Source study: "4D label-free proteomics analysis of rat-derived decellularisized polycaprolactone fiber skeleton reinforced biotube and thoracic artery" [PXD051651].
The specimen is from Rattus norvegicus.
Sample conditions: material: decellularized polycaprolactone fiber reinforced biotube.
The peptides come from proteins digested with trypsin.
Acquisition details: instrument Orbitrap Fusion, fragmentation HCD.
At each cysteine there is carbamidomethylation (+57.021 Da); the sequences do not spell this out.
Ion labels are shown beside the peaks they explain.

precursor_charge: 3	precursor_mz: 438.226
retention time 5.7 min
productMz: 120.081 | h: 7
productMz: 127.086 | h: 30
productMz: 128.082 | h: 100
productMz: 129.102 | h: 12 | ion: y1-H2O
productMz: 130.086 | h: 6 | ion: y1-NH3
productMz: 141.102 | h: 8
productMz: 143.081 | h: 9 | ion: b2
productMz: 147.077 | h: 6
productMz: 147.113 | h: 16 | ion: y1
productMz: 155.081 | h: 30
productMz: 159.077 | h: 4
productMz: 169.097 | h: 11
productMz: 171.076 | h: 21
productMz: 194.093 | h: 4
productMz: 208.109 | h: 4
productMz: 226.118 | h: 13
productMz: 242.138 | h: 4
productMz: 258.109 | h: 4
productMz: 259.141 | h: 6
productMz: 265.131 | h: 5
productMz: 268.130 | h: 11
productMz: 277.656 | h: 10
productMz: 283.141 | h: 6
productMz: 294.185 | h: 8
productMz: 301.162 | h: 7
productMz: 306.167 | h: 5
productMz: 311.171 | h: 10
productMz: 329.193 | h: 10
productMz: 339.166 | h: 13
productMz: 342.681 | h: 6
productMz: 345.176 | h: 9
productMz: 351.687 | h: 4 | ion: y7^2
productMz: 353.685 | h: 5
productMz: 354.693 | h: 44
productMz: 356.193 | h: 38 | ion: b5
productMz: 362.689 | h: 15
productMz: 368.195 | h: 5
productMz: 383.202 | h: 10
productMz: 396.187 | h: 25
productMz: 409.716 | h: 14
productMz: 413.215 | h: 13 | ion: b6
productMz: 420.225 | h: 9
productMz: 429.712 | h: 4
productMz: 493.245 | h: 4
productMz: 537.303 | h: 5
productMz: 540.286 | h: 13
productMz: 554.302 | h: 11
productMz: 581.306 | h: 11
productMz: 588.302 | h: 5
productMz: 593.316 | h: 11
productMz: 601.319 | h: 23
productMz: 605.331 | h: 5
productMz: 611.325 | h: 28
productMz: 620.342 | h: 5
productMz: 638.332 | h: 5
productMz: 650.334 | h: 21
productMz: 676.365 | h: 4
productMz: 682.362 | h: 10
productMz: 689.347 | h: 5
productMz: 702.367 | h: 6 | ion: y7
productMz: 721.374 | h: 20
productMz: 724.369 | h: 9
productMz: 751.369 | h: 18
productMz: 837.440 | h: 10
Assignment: AAAAAGTPPGALGCK
Confidence: 90%
Mods: only the fixed ones; Calculated monoisotopic mass: 1311.6605 Da; Explained intensity: 13%; Bond coverage: 5 of 14; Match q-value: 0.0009; Protein match: Probable G-protein coupled receptor 27 (Gpr27, Q9JJH3); Neutral mass: 1311.656 Da; Order not shown by the fragments: T7-P8, P9-C14